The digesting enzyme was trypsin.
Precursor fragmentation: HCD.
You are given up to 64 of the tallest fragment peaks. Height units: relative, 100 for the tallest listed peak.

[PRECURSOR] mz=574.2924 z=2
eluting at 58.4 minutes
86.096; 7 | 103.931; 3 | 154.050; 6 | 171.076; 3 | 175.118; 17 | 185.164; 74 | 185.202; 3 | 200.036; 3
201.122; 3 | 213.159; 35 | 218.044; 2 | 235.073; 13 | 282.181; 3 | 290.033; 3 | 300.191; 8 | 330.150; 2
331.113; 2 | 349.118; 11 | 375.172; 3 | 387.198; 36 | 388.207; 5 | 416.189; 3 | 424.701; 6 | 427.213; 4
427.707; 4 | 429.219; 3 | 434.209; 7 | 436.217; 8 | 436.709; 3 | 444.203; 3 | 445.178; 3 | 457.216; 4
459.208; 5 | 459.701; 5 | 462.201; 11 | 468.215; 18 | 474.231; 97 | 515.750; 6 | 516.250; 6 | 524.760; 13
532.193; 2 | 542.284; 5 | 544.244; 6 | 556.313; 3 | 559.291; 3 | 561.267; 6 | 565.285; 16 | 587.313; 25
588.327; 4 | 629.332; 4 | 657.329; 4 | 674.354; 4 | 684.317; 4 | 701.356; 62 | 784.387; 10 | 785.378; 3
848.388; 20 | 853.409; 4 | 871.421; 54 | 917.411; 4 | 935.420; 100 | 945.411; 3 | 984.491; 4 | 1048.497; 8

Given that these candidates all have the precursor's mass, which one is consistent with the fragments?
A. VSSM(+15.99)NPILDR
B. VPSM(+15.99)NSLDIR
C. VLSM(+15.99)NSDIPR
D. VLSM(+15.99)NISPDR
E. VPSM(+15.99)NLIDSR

Answer: D, VLSM(+15.99)NISPDR. Matched b and y fragment ions: 3 for A, 3 for B, 12 for C, 15 for D and 3 for E.

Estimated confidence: firm
Identified fragments: 175.12 is y1, 387.20 is y3, 474.23 is y4, 587.31 is y5, 701.36 is y6, 848.39 is y7, 424.70 is y7 2+, 935.42 is y8, 468.22 is y8 2+, 1048.50 is y9, 524.76 is y9 2+, 213.16 is b2, 300.19 is b3, 561.27 is b5, 674.35 is b6, 784.39 is y7-CH4SO, 416.19 is y7-NH3 2+, 871.42 is y8-CH4SO, 917.41 is y8-H2O, 436.22 is y8-CH4SO 2+, 459.21 is y8-H2O 2+, 459.70 is y8-NH3 2+, 515.75 is y9-H2O 2+, 516.25 is y9-NH3 2+, 282.18 is b3-H2O, 429.22 is b4-H2O, 544.24 is b5-NH3, 657.33 is b6-NH3, 185.16 is a2, 565.29 is precursor-H2O 2+, 201.12 is int LS, 235.07 is int SM(+15.99), 349.12 is int SM(+15.99)N, 375.17 is int M(+15.99)NI, 462.20 is int LSM(+15.99)N, 86.10 is immonium L/I